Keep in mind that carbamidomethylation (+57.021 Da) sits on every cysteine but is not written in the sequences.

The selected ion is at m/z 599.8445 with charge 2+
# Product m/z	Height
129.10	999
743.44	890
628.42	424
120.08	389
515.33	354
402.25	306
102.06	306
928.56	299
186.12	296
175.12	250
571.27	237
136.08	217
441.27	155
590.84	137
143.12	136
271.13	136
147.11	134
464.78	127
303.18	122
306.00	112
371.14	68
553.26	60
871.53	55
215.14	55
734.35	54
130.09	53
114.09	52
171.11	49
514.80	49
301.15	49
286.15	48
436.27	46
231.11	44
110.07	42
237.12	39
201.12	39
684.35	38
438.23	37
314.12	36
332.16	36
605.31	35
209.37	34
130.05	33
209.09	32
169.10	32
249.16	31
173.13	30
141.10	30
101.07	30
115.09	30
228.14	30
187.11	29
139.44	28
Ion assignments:
| m/z | ion |
|---|---|
| 101.07 | Imm-Q |
| 102.06 | Imm-E |
| 114.09 | a1 |
| 175.12 | y1 |
| 186.12 | internal GK |
| 228.14 | internal VQ |
| 271.13 | b2 |
| 286.15 | y2-NH3 |
| 301.15 | internal GKD |
| 303.18 | y2 |
| 402.25 | y3 |
| 436.27 | y7++ |
| 438.23 | b4-H2O |
| 441.27 | internal DIIV |
| 464.78 | y8++ |
| 515.33 | y4 |
| 553.26 | b5-H2O |
| 571.27 | b5 |
| 590.84 | precursor-H2O++ |
| 628.42 | y5 |
| 684.35 | b6 |
| 743.44 | y6 |
| 871.53 | y7 |
| 928.56 | y8 |
Hits:
1) [+27.9949]-IEGKDIIVQR, 90%
Modifications: formylation on the N-terminus
Theoretical neutral mass: 1197.6717 Da
Cleavages seen: 8 of 9
Protein's organism: Clostridioides difficile
Precursor neutral mass: 1197.674 Da
Residues whose order the peaks leave open: I1-E2

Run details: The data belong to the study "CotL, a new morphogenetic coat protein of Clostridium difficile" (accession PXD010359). The sample analysed here came from Clostridioides difficile 630. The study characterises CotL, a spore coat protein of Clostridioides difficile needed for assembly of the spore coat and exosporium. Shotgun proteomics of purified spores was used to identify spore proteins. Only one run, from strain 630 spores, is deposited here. The sample: strain: 630; material: spores; extract: total spore proteins, urea 8 M. Peptides were produced with trypsin as the protease. Mass spectrometer: Q Exactive HF. Fragmentation method: HCD.